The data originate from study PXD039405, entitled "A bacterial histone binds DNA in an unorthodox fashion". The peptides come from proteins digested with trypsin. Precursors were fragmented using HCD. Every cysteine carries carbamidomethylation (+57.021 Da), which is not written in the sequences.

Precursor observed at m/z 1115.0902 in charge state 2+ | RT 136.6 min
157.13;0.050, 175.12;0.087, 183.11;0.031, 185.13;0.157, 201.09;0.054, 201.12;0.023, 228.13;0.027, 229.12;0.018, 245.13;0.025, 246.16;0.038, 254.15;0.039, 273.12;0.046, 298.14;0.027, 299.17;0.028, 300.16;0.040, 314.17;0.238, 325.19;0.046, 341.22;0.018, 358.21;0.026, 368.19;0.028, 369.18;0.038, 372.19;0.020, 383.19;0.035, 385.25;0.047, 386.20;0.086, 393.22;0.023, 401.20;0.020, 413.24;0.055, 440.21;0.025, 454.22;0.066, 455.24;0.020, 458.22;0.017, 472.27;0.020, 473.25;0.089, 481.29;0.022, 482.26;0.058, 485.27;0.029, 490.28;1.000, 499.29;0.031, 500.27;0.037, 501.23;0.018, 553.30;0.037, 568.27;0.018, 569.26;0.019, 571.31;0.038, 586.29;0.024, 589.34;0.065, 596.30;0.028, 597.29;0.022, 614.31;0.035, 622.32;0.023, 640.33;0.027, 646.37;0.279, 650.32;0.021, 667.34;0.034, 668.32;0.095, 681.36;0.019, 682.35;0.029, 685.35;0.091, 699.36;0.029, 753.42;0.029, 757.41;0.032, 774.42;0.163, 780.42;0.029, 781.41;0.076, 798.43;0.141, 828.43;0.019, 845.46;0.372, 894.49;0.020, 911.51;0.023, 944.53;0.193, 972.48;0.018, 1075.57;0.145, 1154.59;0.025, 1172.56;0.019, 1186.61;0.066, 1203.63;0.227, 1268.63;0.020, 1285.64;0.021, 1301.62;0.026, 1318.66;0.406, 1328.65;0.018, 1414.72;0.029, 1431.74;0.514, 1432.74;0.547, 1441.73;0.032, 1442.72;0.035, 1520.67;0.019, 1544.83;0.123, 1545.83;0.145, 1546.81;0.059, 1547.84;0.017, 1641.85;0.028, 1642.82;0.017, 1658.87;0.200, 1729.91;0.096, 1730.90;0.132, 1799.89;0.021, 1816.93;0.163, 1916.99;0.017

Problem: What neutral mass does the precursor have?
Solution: 2228.166 Da [(m/z − 1.00728) × 2].

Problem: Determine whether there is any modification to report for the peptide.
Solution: None to report.

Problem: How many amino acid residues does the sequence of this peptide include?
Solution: 21 residues long.

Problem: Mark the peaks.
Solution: [(175.12, "y1"), (246.16, "y2"), (393.22, "y3"), (490.28, "y4"), (589.34, "y5"), (646.37, "y6"), (774.42, "y7"), (845.46, "y8"), (944.53, "y9"), (1075.57, "y10"), (1203.63, "y11"), (1318.66, "y12"), (1431.74, "y13"), (1544.83, "y14"), (1658.87, "y15"), (1729.91, "y16"), (1816.93, "y17"), (185.13, "b2"), (314.17, "b3"), (413.24, "b4"), (500.27, "b5"), (571.31, "b6"), (685.35, "b7"), (798.43, "b8"), (911.51, "b9"), (1285.64, "b12"), (472.27, "y4-H2O"), (473.25, "y4-NH3"), (828.43, "y8-NH3"), (1186.61, "y11-NH3"), (1301.62, "y12-NH3"), (1414.72, "y13-NH3"), (1641.85, "y15-NH3"), (482.26, "b5-H2O"), (553.30, "b6-H2O"), (667.34, "b7-H2O"), (668.32, "b7-NH3"), (780.42, "b8-H2O"), (781.41, "b8-NH3"), (894.49, "b9-NH3"), (1268.63, "b12-NH3"), (157.13, "a2"), (385.25, "a4"), (201.09, "int AE"), (201.12, "int EV-CO"), (228.13, "int NI"), (229.12, "int EV"), (245.13, "int PF"), (254.15, "int GVP"), (273.12, "int SAN"), (299.17, "int ANI"), (300.16, "int AEV"), (341.22, "int NII"), (372.19, "int VSAN"), (386.20, "int SANI"), (1432.74, "y13+i"), (1545.83, "y14+i")]

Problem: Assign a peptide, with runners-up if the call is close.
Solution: LAEVSANIIDQMVAQGVPFAR (confidence 0.99)

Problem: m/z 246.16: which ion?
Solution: m/z 246.16: y2, the last 2 residues (AR), charge 1+.

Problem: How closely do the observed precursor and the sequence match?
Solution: Calculated m/z: 1115.0884; error: +1.6 ppm.

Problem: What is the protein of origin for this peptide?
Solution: succinate dehydrogenase (sdhA, A0A150WD54, Bdellovibrio bacteriovorus), residues 118 to 138.